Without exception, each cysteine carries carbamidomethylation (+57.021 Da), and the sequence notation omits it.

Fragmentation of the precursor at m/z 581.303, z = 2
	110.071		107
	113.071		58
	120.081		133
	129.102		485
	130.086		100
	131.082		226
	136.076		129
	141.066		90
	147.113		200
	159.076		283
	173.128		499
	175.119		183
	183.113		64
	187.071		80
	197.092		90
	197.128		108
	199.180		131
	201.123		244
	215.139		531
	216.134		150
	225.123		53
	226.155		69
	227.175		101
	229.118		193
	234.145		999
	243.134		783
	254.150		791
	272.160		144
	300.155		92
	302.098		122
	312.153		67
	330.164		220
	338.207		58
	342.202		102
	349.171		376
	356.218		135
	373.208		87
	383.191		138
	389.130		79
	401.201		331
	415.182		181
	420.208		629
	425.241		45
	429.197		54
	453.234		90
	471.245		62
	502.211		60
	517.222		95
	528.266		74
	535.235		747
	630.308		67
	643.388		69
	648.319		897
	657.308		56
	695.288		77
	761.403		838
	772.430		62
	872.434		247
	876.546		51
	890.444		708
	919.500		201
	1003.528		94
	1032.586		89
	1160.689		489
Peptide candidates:
#1 ASIEIIDADSK [near certain]
Elemental formula: C49H84N12O20
Calculated mass: 1160.5925 Da
Bonds covered: 9 of 10
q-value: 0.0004
Precursor neutral mass: 1160.591 Da
Assigned peaks:
| m/z | ion |
|---|---|
| 234.145 | y2 |
| 648.319 | y6 |
| 761.403 | y7 |
| 254.150 | b3-H2O |
| 243.134 | internal-IE |
| 535.235 | y5 |
| 890.444 | y8 |
| 420.208 | y4 |
| 215.139 | internal-IE-CO |
| 173.128 | internal-SI-CO |
| 129.102 | y1-H2O |
| 349.171 | y3 |
| 401.201 | b4 |
| 159.076 | b2 |
| 872.434 | y8-H2O |
| 201.123 | internal-SI |
| 131.082 | a2 |
| 330.164 | internal-SIE |
| 147.113 | y1 |
| 229.118 | internal-ID |
| 415.182 | internal-IDAD |
| 216.134 | y2-H2O |
| 272.160 | b3 |
| 383.191 | b4-H2O |
| 356.218 | internal-IEI |
| 199.180 | internal-II-CO |
| 302.098 | internal-DAD |
| 342.202 | internal-IID |
| 227.175 | internal-II |
| 130.086 | y1-NH3 |
| 517.222 | y5-H2O |
| 1003.528 | y9 |
| 300.155 | internal-IDA |
| 141.066 | b2-H2O |
| 373.208 | a4 |
| 187.071 | internal-DA |
| 389.130 | internal-DADS |
| 630.308 | y6-H2O |
| 312.153 | internal-SIE-H2O |
| 183.113 | internal-SI-H2O |
| 471.245 | internal-EIID |
| 338.207 | internal-IEI-H2O |
| 225.123 | internal-IE-H2O |

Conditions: The study covers Spodoptera frugiperda and Trichoplusia ni. The sample: strain: Sf21; material: cells; extract: tryptic peptides, high pH reversed-phase prefractionated; method: MaxQuant Andromeda peak list, HCD FTMS. Protease for the digest: trypsin. Processing: isotope clusters collapsed and converted to charge 1; other peaks left as measured.